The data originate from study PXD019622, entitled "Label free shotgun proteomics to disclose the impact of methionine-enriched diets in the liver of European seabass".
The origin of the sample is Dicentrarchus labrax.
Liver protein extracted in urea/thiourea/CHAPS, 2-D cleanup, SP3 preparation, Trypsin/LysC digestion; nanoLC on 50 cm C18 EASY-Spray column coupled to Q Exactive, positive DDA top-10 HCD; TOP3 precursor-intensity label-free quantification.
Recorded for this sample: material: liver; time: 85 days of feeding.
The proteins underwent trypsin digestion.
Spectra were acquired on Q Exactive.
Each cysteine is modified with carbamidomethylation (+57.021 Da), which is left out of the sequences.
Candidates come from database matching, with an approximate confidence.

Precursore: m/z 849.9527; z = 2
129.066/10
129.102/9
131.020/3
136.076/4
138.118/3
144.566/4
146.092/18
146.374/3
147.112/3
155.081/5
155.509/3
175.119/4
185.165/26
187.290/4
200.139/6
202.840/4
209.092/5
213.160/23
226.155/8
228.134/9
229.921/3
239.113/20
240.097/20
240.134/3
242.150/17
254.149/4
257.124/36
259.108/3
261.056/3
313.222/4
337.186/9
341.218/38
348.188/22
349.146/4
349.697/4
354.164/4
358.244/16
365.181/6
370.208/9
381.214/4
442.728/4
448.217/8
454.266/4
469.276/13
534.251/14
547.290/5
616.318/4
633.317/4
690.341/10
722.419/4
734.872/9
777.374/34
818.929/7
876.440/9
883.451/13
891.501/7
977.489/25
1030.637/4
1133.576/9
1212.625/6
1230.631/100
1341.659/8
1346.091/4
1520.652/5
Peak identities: 147.112 -> y1+; 348.188 -> y4+; 534.251 -> y6+; 633.317 -> y7+; 690.341 -> y8+; 777.374 -> y9+; 876.440 -> y10+; 977.489 -> y11+; 1133.576 -> y13+; 1230.631 -> y14+; 213.160 -> b2+; 341.218 -> b3+; 469.276 -> b4+; 722.419 -> b7+; 129.102 -> y1-H2O+; 1212.625 -> y14-H2O+; 1341.659 -> y15-NH3+; 734.872 -> y16-H2O++; 185.165 -> a2+; 313.222 -> a3+; 155.081 -> internal-PG; 228.134 -> internal-GVA; 242.150 -> internal-LQ; 254.149 -> internal-PGV; 257.124 -> internal-QQ; 370.208 -> internal-LQQ; 454.266 -> internal-PGVTV
Candidate: VLQQPGVTVSGVAN[+0.9840]GSGK 98%
Modified residues: deamidation on N14
Formula: C72H123N21O26
Intensity explained: 65%
Bonds covered: 12 of 17
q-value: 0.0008
Protein match: Pyrroline-5-carboxylate reductase (pycr1b, A0A8C4GR59)
Residues: 304-321
Neutral mass: 1697.891 Da
Residues the ladder does not order: V1-L2, G6-V7, A13-N14, G15-G17